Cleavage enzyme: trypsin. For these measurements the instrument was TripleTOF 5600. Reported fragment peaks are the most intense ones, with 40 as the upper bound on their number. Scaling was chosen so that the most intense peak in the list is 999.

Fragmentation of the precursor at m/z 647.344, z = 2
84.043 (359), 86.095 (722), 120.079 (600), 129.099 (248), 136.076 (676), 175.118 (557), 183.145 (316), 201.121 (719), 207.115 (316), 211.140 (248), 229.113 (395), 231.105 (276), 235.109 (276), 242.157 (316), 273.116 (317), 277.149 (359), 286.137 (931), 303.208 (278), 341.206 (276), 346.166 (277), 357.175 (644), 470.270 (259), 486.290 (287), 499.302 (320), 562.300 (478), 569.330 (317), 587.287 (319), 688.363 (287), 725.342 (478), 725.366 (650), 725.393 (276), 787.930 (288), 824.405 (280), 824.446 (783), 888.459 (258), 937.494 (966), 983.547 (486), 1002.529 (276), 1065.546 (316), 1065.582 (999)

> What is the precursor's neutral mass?
From (m/z − 1.00728) × 2 we get 1292.673 Da.

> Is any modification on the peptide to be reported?
The answer is yes: carbamidomethylation on C8.

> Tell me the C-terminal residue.
K (lysine).

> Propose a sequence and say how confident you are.
DLGAIVYC[Carbamidomethyl]VGVK
Probability: 0.99

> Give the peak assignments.
y3 = 303.208, y5 = 562.300, y6 = 725.366, y7 = 824.446, y10 = 1065.582, b3 = 286.137, b4 = 357.175, b5 = 470.270, b6 = 569.330, a2 = 201.121, imm. L/I = 86.095, imm. Y = 136.076

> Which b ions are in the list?
b3, b4, b5 and b6.

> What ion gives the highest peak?
The peak at m/z 1065.582 is the ion y10, which here means the last 10 residues (GAIVYCVGVK), charge 1+.

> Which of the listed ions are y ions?
y3, y5, y6, y7 and y10.